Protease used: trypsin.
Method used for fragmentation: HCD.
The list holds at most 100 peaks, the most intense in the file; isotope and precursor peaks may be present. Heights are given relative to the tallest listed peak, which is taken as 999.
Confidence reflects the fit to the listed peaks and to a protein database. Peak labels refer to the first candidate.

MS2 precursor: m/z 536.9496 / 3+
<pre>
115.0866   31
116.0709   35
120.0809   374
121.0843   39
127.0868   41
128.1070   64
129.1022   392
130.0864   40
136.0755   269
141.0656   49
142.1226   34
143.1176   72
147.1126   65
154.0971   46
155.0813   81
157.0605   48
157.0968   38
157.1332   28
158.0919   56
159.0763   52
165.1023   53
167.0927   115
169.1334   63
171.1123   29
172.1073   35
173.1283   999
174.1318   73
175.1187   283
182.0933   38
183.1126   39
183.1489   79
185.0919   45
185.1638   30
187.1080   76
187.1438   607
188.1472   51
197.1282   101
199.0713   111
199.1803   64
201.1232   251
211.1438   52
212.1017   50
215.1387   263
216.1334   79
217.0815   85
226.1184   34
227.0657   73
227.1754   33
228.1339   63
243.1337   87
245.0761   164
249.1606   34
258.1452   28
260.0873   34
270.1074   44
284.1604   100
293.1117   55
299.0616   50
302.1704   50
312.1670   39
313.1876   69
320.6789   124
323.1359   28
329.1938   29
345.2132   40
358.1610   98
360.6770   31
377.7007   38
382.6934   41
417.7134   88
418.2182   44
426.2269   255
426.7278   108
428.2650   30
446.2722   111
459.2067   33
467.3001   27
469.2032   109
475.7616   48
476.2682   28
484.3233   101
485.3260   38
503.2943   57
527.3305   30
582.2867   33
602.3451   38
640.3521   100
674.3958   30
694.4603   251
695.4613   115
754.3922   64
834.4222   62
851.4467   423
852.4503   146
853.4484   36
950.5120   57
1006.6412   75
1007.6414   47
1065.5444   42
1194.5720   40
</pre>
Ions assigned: 175.1187 is y1+ +R, 446.2722 is y4+ +GTI, 640.3521 is y5+ +H(cam), 320.6789 is y5++, 754.3922 is y6+ +N, 377.7007 is y6++, 851.4467 is y7+ +P, 426.2269 is y7++, 950.5120 is y8+ +V, 475.7616 is y8++, 1065.5444 is y9+ +D, 201.1232 is b2+ +SL, 302.1704 is b3+ +T, 582.2867 is b10++, 158.0919 is y1-NH3+, 428.2650 is y4-H2O+, 312.1670 is y5-NH3++, 834.4222 is y7-NH3+, 417.7134 is y7-NH3++, 183.1126 is b2-H2O+, 284.1604 is b3-H2O+, 173.1283 is a2+, 358.1610 is int(LED), 459.2067 is int(TLED), 174.1318 is a2+ isotope, 418.2182 is y7-NH3++ isotope, 426.7278 is y7++ isotope, 852.4503 is y7+ isotope, 853.4484 is y7+ 2nd isotope
Candidate: SLTLEDVPNH(cam)GTIR [likely]
Observed mass: 1607.827 Da